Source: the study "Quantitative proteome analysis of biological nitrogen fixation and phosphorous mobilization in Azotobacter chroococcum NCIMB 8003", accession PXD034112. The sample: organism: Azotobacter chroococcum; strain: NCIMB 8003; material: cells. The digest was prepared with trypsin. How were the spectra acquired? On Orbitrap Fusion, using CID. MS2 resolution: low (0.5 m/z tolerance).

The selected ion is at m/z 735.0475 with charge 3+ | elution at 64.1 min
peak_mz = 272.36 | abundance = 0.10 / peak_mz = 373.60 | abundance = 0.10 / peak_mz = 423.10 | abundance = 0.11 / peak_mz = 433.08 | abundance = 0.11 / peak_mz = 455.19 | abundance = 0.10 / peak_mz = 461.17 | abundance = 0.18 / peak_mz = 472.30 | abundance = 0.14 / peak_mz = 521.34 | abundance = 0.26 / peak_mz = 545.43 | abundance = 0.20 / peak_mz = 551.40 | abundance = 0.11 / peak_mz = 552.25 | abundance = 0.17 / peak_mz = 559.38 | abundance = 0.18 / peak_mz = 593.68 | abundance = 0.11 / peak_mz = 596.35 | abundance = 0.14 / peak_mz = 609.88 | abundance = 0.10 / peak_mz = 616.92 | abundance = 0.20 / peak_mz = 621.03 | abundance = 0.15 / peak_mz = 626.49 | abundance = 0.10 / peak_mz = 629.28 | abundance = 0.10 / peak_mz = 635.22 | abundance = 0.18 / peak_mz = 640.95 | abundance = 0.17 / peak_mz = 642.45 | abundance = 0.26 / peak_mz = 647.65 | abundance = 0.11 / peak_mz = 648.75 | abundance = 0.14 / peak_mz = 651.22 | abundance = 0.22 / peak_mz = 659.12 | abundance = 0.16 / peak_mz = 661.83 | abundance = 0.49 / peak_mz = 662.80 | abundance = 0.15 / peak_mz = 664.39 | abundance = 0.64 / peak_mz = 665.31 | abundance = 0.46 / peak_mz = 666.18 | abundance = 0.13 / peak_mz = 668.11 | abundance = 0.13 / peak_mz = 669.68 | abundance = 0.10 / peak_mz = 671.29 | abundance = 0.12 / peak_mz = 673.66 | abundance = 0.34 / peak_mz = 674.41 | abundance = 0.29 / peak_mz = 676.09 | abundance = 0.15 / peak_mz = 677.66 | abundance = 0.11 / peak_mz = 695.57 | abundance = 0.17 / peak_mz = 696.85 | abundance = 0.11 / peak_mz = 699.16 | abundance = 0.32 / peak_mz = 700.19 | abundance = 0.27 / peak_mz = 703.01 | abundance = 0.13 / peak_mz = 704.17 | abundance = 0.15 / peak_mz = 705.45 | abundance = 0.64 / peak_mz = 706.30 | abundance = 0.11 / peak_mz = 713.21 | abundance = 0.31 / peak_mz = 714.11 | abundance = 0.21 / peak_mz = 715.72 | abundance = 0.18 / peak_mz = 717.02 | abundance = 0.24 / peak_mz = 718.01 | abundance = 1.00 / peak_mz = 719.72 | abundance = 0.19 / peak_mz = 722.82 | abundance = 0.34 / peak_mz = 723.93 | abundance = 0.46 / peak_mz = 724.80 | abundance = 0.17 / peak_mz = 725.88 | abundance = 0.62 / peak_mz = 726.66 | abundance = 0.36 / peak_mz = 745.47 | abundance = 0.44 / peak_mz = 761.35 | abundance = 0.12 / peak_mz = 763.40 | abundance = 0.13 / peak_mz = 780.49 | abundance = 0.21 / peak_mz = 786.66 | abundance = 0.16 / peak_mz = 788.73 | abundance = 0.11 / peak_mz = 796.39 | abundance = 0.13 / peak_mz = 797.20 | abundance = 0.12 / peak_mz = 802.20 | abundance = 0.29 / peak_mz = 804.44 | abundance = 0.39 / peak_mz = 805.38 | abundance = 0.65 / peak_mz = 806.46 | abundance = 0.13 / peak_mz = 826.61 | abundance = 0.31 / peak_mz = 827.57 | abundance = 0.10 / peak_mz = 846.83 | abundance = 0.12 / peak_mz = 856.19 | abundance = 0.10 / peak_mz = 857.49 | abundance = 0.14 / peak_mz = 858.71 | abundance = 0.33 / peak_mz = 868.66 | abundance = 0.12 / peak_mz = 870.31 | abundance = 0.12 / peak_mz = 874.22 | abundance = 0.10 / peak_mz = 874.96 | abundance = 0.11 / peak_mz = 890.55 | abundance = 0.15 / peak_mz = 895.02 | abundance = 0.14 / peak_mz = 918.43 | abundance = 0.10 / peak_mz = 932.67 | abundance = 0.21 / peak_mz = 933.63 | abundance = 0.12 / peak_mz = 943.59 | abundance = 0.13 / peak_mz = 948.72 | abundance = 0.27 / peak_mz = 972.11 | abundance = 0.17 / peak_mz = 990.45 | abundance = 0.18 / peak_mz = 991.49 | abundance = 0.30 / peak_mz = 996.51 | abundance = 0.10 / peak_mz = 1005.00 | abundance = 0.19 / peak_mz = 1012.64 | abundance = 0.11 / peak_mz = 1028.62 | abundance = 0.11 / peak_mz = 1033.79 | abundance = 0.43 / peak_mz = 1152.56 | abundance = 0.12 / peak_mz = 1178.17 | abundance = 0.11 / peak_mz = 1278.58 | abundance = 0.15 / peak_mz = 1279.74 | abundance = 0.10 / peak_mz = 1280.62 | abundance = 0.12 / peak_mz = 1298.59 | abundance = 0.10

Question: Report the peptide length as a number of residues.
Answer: Peptide length = 19 residues.

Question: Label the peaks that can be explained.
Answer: 545.43 = y4; 674.41 = y5; 745.47 = y6; 858.71 = y7; 1028.62 = y9; 826.61 = y14²⁺; 948.72 = y16²⁺; 1005.00 = y17²⁺; 1033.79 = y18²⁺; 423.10 = b4; 552.25 = b5; 796.39 = b7; 616.92 = b11²⁺; 673.66 = b12²⁺; 596.35 = y10²⁺ or b16³⁺

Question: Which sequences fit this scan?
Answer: HGLDEPFSEYGLLAEKIER (prob. 99%)

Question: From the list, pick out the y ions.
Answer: y4, y5, y6, y7, y9, y14, y16, y17 and y18.

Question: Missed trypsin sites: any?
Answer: 1, on the C-terminal side of K16.

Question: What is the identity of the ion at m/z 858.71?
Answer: The identity of the m/z 858.71 peak is y7: the last 7 residues (LAEKIER), charge 1+.

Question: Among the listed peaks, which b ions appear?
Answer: b4, b5, b7, b11 and b12.